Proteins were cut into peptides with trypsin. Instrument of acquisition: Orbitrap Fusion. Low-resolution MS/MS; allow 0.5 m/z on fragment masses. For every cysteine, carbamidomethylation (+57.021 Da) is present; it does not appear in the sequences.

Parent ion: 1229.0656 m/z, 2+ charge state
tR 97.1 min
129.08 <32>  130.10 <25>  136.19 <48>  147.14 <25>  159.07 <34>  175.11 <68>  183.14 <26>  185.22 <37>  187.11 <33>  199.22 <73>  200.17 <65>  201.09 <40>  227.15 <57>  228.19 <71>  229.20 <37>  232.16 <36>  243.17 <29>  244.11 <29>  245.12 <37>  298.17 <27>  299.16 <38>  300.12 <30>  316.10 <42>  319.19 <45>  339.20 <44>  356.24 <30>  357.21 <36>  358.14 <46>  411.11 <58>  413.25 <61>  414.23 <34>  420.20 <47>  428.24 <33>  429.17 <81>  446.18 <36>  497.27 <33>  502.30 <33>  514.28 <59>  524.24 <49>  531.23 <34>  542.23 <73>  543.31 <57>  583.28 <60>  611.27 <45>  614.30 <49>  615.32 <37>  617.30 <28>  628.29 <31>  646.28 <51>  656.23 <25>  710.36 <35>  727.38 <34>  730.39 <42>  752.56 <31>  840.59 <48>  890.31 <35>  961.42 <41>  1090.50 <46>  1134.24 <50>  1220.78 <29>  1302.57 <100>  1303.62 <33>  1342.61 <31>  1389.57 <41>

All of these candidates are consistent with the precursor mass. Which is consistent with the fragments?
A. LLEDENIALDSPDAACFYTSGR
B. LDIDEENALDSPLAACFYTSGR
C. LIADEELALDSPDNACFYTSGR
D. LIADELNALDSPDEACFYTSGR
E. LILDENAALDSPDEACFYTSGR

LIADELNALDSPDEACFYTSGR, option D. Ion types: b and y; matched: 10 for A, 9 for B, 12 for C, 17 for D and 14 for E.

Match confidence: 0.99
What each peak is: 1302.57 [y11+], 199.22 [a2+], 542.23 [b5+], 175.11 [y1+], 413.25 [b4+], 583.28 [y5+], 227.15 [b2+], 524.24 [b5-H2O+], 840.59 [b8+], 136.19 [imm(Y)], 420.20 [y4+], 1090.50 [y9+], 319.19 [y3+], 730.39 [y6+], 961.42 [y8+], 1389.57 [y12+], 232.16 [y2+], 890.31 [y7+], 1303.62 [y11+ isotope], 1220.78 [prec-NH3++], 298.17 [b3+]